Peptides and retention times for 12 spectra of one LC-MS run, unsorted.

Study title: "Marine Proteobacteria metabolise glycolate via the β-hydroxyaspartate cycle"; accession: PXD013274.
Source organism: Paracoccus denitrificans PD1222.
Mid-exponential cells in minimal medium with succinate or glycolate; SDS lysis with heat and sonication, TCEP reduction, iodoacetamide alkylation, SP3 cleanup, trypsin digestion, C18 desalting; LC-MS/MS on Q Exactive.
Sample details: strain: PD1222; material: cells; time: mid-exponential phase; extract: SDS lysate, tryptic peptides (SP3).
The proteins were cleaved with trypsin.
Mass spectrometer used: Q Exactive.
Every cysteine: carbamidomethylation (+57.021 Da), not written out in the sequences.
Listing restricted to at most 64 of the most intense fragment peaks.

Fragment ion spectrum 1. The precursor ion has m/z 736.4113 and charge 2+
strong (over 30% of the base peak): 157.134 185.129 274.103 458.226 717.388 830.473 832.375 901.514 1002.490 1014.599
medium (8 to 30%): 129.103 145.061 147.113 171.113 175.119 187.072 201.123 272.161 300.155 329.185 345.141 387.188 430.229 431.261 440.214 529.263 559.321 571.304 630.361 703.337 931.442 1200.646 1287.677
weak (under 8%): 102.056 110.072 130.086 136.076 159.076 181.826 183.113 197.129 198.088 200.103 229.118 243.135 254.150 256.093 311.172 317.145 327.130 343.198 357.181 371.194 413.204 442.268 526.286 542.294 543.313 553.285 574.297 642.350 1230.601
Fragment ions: y1 +K = 147.113; y5 = 431.261; y6 +Q = 559.321; y7 +A = 630.361; y8 +S = 717.388; y9 +L = 830.473; y10 +A = 901.514; y11 +I = 1014.599; y13 +GE = 1200.646; y14 +S = 1287.677; b2 +LA = 185.129; b3 +S = 272.161; b4 +G = 329.185; b5 +E = 458.226; b6 +I = 571.304; b7 +A = 642.350; y1-H2O = 129.103; y1-NH3 = 130.086; y6-NH3 = 542.294; b3-H2O = 254.150; b4-H2O = 311.172; b5-H2O = 440.214; a2 = 157.134; a5 = 430.229; a6 = 543.313; int SG = 145.061; int AS = 159.076; int AV = 171.113; int LS-H2O = 183.113; int GE = 187.072; int AQ = 200.103; int LS = 201.123; int EI = 243.135; int SGE-H2O = 256.093; int SGE = 274.103; int GEI = 300.155; int ALSA = 343.198; int ASGE = 345.141; int GEIA = 371.194; int SGEI = 387.188; immonium E = 102.056
Peptide: LASGEIALSAQGGAVK [0.99]
tR = 48.1 min

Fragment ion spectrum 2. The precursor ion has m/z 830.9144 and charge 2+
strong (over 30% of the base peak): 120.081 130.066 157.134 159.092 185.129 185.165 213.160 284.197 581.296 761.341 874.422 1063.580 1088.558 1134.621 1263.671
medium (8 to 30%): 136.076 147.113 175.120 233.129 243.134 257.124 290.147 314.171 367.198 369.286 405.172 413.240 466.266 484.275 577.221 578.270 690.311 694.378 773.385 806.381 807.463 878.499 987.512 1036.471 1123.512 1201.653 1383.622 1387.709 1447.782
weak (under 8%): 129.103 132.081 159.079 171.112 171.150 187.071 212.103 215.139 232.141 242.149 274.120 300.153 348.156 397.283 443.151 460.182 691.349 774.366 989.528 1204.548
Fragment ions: y1 +R = 175.120; y2 +D = 290.147; y3 +D = 405.172; y5 +GD = 577.221; y6 +L = 690.311; y7 +A = 761.341; y8 +L = 874.422; y9 +L = 987.512; y10 +T = 1088.558; y11 +I = 1201.653; y13 +GE = 1387.709; b2 +WS = 274.120; b4 +GE = 460.182; int ALG = 242.149; int GEI = 300.153; immonium W = 159.092
Peptide: WSGEITLLALGDDDR [0.99]
Probable second peptide in the scan: VIAIEAGQAIIDVGYK (2+), giving y1 = 147.113; b2 = 213.160; b3 = 284.197; y3 = 367.198; b4 = 397.283; y4 = 466.266; y5 = 581.296; y6 = 694.378; y7 = 807.463; y8 = 878.499; y10 = 1063.580; y11 = 1134.621; y14 = 1447.782
tR = 101.7 min

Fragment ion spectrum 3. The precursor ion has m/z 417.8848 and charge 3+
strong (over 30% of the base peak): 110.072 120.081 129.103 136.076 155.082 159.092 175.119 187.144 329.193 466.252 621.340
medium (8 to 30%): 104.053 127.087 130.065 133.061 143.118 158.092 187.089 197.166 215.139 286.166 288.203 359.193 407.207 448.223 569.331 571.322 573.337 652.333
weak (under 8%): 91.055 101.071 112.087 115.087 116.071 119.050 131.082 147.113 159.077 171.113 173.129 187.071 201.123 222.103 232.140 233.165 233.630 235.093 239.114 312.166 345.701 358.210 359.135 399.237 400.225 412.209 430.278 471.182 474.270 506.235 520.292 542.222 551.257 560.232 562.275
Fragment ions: y1 +R = 175.119; y2 +G = 232.140; y3 +P = 329.193; y4 +H = 466.252; y4^2 = 233.630; y5 +W = 652.333; y7^2 +GW = 448.223; y9^2 +LD = 562.275; y1-NH3 = 158.092; y3-NH3 = 312.166; precursor-NH3^3 = 412.209; int DGW = 359.135; immonium H = 110.072; immonium R-NH3 = 112.087; immonium W = 159.092
Peptide: KLDGWWHPGR [0.99]
tR = 43.9 min

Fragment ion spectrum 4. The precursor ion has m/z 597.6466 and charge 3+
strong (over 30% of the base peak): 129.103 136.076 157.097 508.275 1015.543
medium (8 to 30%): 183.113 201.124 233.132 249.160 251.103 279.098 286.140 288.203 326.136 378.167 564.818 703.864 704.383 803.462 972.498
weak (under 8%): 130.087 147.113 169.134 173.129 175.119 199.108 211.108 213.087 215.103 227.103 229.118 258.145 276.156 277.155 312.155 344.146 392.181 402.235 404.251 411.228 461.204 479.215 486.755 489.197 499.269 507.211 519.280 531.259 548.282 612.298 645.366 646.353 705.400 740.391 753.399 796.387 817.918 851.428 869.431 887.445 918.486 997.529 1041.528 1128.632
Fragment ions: y1 +K = 147.113; y2 +E = 276.156; y3 +K = 404.251; y4 +D = 519.280; y7 +VGK = 803.462; y7^2 = 402.235; y8 +D = 918.486; y9 +P = 1015.543; y9^2 = 508.275; y10 +L = 1128.632; y10^2 = 564.818; y11^2 +Y = 646.353; y12^2 +D = 703.864; y13^2 +V = 753.399; y14^2 +E = 817.918; b2 +GV = 157.097; b3 +E = 286.140; y1-NH3 = 130.087; y9-H2O = 997.529; y9-H2O^2 = 499.269; a2 = 129.103; a3 = 258.145; int VE-CO = 201.124; int VE-H2O = 211.108; int PD = 213.087; int VD = 215.103; int VE = 229.118; int YL-CO = 249.160; int DY-CO = 251.103; int YL = 277.155; int DY = 279.098; int PDV = 312.155; int EVD-H2O = 326.136; int EVD = 344.146; int VDY = 378.167; int DYL = 392.181; int EVDY = 507.211; int PDVGKD = 612.298; immonium Y = 136.076
Peptide: GVEVDYLPDVGKDKEK [0.99]
tR = 46.9 min

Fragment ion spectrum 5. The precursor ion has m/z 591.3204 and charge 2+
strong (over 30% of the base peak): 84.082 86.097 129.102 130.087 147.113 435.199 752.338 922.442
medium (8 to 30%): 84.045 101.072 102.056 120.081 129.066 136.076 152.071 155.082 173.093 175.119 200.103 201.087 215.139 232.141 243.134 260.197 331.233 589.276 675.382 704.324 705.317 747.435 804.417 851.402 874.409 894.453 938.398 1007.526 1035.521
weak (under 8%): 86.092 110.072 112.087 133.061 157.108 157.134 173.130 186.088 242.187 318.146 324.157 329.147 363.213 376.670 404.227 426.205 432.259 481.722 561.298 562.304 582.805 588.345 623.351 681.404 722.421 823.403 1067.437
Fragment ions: y1 +K = 147.113; y2 +L = 260.197; y3 +A = 331.233; y7 = 747.435; b3 +RYD = 435.199; b5 +PG = 589.276; b6 +Y = 752.338; b6^2 = 376.670; b7 +V = 851.402; b7^2 = 426.205; b8 +A = 922.442; b9 +L = 1035.521; y1-H2O = 129.102; y1-NH3 = 130.087; y2-H2O = 242.187; y9-H2O = 1007.526; precursor-NH3^2 = 582.805; int PG = 155.082; int PGY = 318.146; immonium K-NH3 = 84.082; immonium L/I = 86.097; immonium R-NH3 = 112.087; immonium Y = 136.076
Peptide: RYDPGYVALK [0.99]
tR = 33.3 min

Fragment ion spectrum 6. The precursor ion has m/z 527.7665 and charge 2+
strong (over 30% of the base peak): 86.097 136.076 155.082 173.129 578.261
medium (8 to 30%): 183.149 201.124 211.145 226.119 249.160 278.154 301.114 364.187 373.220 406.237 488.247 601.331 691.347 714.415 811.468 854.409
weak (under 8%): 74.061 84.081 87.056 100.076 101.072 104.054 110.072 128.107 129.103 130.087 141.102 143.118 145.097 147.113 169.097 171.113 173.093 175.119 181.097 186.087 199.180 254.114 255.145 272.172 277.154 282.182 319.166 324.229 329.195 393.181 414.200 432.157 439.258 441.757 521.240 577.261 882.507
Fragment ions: y1 +K = 147.113; y2 +M = 278.154; y3 +D = 393.181; y4 +Q = 521.240; y5 +G = 578.261; y6 +I = 691.347; y7 +Y = 854.409; b2 +SL = 201.124; b3 +Y = 364.187; y1-H2O = 129.103; y1-NH3 = 130.087; a2 = 173.129; int IG-CO = 143.118; int IG = 171.113; int GQ = 186.087; int LY-CO = 249.160; int LY = 277.154; int GQD = 301.114; int IGQD = 414.200; int GQDM = 432.157; immonium K-NH3 = 84.081; immonium L/I = 86.097; immonium Q = 101.072; immonium M = 104.054; immonium Y = 136.076
Peptide: SLYIGQDMK [0.99]
Probable second peptide in the scan: ATAPLLDTPR (2+), giving b2 = 173.093; y1 = 175.119; y2 = 272.172; y3 = 373.220; y4 = 488.247; y5 = 601.331; y6 = 714.415; y7 = 811.468; y8 = 882.507
tR = 43.7 min

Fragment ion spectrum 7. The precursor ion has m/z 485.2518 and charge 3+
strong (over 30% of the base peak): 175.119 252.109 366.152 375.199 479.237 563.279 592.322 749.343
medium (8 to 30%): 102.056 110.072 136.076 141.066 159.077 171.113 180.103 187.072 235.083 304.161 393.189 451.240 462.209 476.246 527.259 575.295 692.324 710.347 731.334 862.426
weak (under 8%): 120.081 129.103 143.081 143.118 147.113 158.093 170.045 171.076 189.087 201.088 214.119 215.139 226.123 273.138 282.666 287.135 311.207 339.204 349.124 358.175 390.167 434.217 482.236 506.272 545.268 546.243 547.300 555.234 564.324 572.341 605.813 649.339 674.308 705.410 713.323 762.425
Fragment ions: y1 +R = 175.119; y2 +E = 304.161; y3 +A = 375.199; y4 +T = 476.246; y5 +S = 563.279; y6 +E = 692.324; y7 +G = 749.343; y8 +I = 862.426; b2 +NH = 252.109; b3 +N = 366.152; b4 +L = 479.237; b5 +L = 592.322; b6 +I = 705.410; b7 +G = 762.425; y1-NH3 = 158.093; y2-NH3 = 287.135; y3-NH3 = 358.175; y5-H2O = 545.268; y5-H2O^2 = 273.138; y6-H2O = 674.308; y7-H2O = 731.334; b2-NH3 = 235.083; b3-NH3 = 349.124; b4-NH3 = 462.209; b5-NH3 = 575.295; a4 = 451.240; a5 = 564.324; int IG-CO = 143.118; int GE-CO = 159.077; int ST-H2O = 171.076; int IG = 171.113; int GE = 187.072; int ST = 189.087; int AE = 201.088; immonium E = 102.056; immonium H = 110.072
Peptide: NHNLLIGESTAER [0.99]
tR = 32.0 min

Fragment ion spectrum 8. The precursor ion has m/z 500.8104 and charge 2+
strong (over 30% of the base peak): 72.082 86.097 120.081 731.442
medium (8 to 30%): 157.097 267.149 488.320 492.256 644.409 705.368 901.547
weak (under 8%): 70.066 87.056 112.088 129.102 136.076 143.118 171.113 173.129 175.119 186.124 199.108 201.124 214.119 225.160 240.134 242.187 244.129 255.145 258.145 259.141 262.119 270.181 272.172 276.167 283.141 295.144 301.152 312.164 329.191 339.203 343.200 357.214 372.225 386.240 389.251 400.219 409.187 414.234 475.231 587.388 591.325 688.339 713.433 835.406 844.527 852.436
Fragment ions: y1 +R = 175.119; y2 +T = 276.167; y3 +L = 389.251; y4 +V = 488.320; y5 +V = 587.388; y6 +G = 644.409; y7 +S = 731.442; y8 +I = 844.527; y9 +G = 901.547; b2 +VG = 157.097; b3 +I = 270.181; b4 +S = 357.214; b5 +G = 414.234; y2-NH3 = 259.141; y3-NH3 = 372.225; y7-H2O = 713.433; b4-H2O = 339.203; a2 = 129.102; a3 = 242.187; a5 = 386.240; int GI-CO = 143.118; int GI = 171.113; int IS-CO = 173.129; int IS = 201.124; int GIS-H2O = 240.134; int SGV = 244.129; int GIS = 258.145; int SGVV = 343.200; immonium V = 72.082; immonium L/I = 86.097; immonium R-NH3 = 112.088
Peptide: VGISGVVLTR [0.99]
Probable second peptide in the scan: FFNVYGPR (2+), giving y2 = 272.172; b2 = 295.144; y3 = 329.191; b3 = 409.187; y4 = 492.256; y5 = 591.325; y6 = 705.368; y7 = 852.436
tR = 57.9 min

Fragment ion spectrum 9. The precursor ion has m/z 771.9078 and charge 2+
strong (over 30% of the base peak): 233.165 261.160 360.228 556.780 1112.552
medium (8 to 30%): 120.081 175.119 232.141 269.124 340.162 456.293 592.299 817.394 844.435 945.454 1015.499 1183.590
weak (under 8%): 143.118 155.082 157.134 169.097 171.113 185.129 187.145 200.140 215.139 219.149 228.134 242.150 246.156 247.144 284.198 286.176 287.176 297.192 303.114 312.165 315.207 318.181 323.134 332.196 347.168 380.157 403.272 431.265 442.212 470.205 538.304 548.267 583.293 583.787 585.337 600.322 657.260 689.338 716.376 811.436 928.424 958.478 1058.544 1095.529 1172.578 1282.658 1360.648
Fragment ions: y1 +R = 175.119; y2 +A = 246.156; y4 +PL = 456.293; y6 +ME = 716.376; y8 +AG = 844.435; y10 +GN = 1015.499; y11 +P = 1112.552; y11^2 = 556.780; y12 +A = 1183.590; y12^2 = 592.299; y13 +V = 1282.658; b2 +LF = 261.160; b3 +V = 360.228; b4 +A = 431.265; b6 +PG = 585.337; b10 = 958.478; y11-NH3 = 1095.529; y11-NH3^2 = 548.267; y12-H2O^2 = 583.293; y12-NH3^2 = 583.787; a2 = 233.165; a4 = 403.272; int VA-CO = 143.118; int PG = 155.082; int LA-CO = 157.134; int AP = 169.097; int VA = 171.113; int LA = 185.129; int FV-CO = 219.149; int FV = 247.144; int PGN = 269.124; int FVA = 318.181; int APGN = 340.162; immonium F = 120.081
Peptide: LFVAPGNAGMEPLAR [0.99]
tR = 74.4 min

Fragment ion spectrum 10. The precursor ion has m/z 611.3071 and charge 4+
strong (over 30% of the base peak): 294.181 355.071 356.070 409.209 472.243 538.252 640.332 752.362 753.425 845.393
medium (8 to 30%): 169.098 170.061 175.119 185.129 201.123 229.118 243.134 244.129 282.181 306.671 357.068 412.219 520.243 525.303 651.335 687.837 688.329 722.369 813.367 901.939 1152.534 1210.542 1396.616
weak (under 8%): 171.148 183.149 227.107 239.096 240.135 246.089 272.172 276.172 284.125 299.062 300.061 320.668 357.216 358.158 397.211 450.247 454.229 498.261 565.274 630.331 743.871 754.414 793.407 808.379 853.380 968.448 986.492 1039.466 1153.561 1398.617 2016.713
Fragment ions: y2 +FK = 294.181; y3 +D = 409.209; y4 +E = 538.252; y5 +L = 651.335; y6 +A = 722.369; y7 +A = 793.407; y7^2 = 397.211; y10^2 +RFY = 630.331; y11^2 +D = 687.837; y12^2 +E = 752.362; y13^2 +W = 845.393; y14^2 +L = 901.939; b2 +VE = 229.118; b3 +K = 357.216; b4 +D = 472.243; b6 +PA = 640.332; b6^2 = 320.668; b7 +L = 753.425; b12^2 = 743.871; y2-H2O = 276.172; y4-H2O = 520.243; b4-H2O = 454.229; a2 = 201.123; int PA = 169.098; int AL = 185.129; int LE = 243.134; int KD = 244.129; int PAL = 282.181; int DPA = 284.125; int KDPA = 412.219
Peptide: VEKDPALWEDRFYAALEDFK [0.99]
tR = 108.0 min

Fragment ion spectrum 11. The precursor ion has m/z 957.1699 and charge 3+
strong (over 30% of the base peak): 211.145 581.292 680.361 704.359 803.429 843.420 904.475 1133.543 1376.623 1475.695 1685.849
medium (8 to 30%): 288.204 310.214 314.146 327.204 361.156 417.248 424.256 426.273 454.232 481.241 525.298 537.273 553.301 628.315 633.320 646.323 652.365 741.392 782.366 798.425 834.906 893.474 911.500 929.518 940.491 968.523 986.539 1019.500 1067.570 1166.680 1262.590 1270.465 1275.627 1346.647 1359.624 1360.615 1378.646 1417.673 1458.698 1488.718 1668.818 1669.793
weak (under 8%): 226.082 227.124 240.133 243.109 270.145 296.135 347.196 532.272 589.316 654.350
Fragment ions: y2 +IR = 288.204; y3 +E = 417.248; y4 +D = 532.272; y5 +T = 633.320; y6 +A = 704.359; y7 +V = 803.429; y8 +T = 904.475; y9 +D = 1019.500; y10 +N = 1133.543; y11 +E = 1262.590; y12 +N = 1376.623; y13 +V = 1475.695; y15 +PI = 1685.849; y15^2 = 843.420; b6 = 646.323; b9 +LGL = 929.518; b10 +G = 986.539; y15-NH3 = 1668.818; y15-NH3^2 = 834.906; b6-H2O = 628.315; b7-H2O = 741.392; b8-H2O = 798.425; b9-H2O = 911.500; b10-H2O = 968.523; int PI = 211.145; int VPI = 310.214; int IVN = 327.204; int TMQ = 361.156; int PIVN = 424.256; int PIVNE = 553.301
Peptide: ATMQTLLGLGVVPIVNENDTVATDEIR [0.99]
tR = 125.9 min

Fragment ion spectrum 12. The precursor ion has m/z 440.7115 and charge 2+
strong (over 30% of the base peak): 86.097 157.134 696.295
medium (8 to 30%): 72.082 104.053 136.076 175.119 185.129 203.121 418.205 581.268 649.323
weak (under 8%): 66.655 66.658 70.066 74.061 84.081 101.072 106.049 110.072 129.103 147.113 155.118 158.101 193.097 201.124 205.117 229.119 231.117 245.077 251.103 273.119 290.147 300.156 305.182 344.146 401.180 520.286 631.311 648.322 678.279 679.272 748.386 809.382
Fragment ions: y1 +R = 175.119; y2 +D = 290.147; y3 +Q = 418.205; y4 +Y = 581.268; y5 +D = 696.295; y6 +L = 809.382; b2 +AL = 185.129; b3 +D = 300.156; y2-NH3 = 273.119; y3-NH3 = 401.180; y5-H2O = 678.279; y5-NH3 = 679.272; a2 = 157.134; int LD-CO = 201.124; int LD = 229.119; immonium L/I = 86.097; immonium Q = 101.072; immonium Y = 136.076
Peptide: ALDYQDR [0.99]
tR = 17.1 min